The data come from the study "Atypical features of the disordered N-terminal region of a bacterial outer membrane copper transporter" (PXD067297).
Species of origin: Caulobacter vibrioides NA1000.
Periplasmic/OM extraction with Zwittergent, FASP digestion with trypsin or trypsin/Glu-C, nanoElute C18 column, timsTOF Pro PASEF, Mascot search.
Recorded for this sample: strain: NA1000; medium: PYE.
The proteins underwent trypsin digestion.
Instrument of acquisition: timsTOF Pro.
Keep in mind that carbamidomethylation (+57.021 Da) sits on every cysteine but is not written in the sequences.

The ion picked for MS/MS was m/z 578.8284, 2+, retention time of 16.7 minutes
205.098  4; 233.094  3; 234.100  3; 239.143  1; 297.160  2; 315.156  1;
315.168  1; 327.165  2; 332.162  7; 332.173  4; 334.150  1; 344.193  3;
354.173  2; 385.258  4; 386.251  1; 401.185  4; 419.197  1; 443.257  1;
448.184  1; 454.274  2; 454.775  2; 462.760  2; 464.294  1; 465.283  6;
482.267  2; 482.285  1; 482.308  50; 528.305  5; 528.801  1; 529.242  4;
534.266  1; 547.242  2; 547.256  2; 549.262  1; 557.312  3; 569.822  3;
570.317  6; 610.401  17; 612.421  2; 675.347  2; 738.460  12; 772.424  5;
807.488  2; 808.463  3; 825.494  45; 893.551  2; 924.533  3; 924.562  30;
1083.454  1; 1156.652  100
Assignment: TMVSQKPPIR
Match probability: 0.99
Close rivals: -
Modified residues: none; Precursor mass error: -1.0 ppm; Cleavages seen: 7 of 9; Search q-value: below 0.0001; Source protein: Phenylalanine--tRNA ligase alpha subunit (pheS, B8H307); Organism: Caulobacter vibrioides; Stretches of unproven order: P8-R10
Peak assignments: a2+ 205.10; b2+ 233.09; int(VSQ) 315.17; b3+ 332.16; int(SQK) 344.19; y3+ 385.26; b4-H2O+ 401.19; b4+ 419.20; y8-NH3++ 454.27; y8-NH3++ iso1 454.78; y4-H2O+ 464.29; y4-NH3+ 465.28; y4+ 482.31; y9++ 528.31; b5-H2O+ 529.24; b5+ 547.26; precursor-H2O++ 569.82; precursor-NH3++ 570.32; y5+ 610.40; b6+ 675.35; y6+ 738.46; y7-H2O+ 807.49; y7-NH3+ 808.46; y7+ 825.49; y8+ 924.56; precursor+ 1156.65